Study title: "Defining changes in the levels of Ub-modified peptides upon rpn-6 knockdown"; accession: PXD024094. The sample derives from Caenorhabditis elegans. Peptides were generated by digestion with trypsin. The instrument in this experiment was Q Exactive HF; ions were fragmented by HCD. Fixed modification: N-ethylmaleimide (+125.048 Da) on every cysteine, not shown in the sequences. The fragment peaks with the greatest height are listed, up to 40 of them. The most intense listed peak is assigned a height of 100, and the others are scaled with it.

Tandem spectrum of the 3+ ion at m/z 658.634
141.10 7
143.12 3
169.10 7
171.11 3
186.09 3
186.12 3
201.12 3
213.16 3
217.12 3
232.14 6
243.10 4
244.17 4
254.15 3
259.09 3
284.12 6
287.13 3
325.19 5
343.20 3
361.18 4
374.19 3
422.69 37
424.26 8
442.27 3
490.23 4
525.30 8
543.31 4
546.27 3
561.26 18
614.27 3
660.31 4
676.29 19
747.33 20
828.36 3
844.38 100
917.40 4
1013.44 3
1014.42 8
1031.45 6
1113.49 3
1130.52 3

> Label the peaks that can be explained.
y2	232.14
y3	361.18
y4	490.23
y5	561.26
y6	676.29
y7	747.33
y8	844.38
y8^2+	422.69
b2	243.10
b7	917.40
b8	1031.45
b9	1130.52
b6-H2O	828.36
b8-H2O	1013.44
b8-NH3	1014.42
b9-NH3	1113.49
internal PA-CO	141.10
internal PA	169.10
internal AN	186.09
internal EE	259.09
internal PAD	284.12
internal TAN	287.13
internal K[GG]M	374.19
internal K[GG]MTA	546.27

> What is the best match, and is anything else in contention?
- [Acetyl]-AEEK[GG]MTANVPADAEEGR (99%)

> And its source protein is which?
Plasma membrane proteolipid 3 (CELE_T23B3.2, P91491), residues 2 to 18.

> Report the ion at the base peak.
m/z 844.38 is due to y8, that is, the last 8 residues (PADAEEGR), charge 1+.

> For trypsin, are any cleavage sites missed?
There are none.

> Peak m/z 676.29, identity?
That peak, m/z 676.29, is y6: the last 6 residues (DAEEGR), charge 1+.